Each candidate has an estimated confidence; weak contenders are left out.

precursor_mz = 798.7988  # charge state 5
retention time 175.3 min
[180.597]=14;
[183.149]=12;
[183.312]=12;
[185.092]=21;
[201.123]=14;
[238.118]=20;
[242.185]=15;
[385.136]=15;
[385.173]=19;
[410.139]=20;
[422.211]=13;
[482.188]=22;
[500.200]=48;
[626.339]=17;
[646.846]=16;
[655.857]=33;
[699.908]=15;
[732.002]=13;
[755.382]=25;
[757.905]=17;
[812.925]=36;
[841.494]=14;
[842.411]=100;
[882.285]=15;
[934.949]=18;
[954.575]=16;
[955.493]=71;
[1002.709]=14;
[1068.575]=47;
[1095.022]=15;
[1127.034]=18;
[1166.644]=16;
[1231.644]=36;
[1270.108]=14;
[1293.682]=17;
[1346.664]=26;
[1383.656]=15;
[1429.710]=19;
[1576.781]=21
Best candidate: LKETVNRLPDGSWQLPSAEDIFM[Oxidation]DYLLSENHSIR
ID confidence: 90%
Modified residues: oxidation on M23
Chemical formula: C176H273N47O57S
Monoisotopic mass: 3988.9629 Da
Share of listed intensity explained: 77%
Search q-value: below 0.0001
Organism: Chlorobaculum tepidum
Residues whose order the peaks leave open: L1-K2, E3-R7, P9-D10, G11-S12, W13-Q14, P16-E19, D20-M23, N30-R34
Annotated peaks: y5 626.339 | y6 755.382 | y7 842.411 | y8 955.493 | y9 1068.575 | y10 1231.644 | y11 1346.664 | y15^2+ 934.949 | y19^2+ 1127.034 | b2 242.185 | b7 841.494 | b8 954.575 | b10 1166.644 | b12^2+ 655.857 | b14^2+ 812.925 | y12-64 1429.710 | y13-64 1576.781 | y19-64^2+ 1095.022 | b12-17 1293.682 | b12-18^2+ 646.846 | PS internal 185.092 | TV internal 201.123 | PSAE internal 385.173 | FM[Oxidation]D internal 410.139 | PSAED internal 500.200

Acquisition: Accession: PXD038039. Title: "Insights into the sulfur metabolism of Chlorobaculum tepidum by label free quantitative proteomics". Sample species: Chlorobaculum tepidum TLS. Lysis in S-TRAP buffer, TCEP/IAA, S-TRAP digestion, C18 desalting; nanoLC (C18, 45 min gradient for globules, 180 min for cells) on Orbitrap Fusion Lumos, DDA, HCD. Sample conditions: material: whole cell lysate; time: 40 hours post incubation. Digestion: trypsin. The data were collected using HCD fragmentation.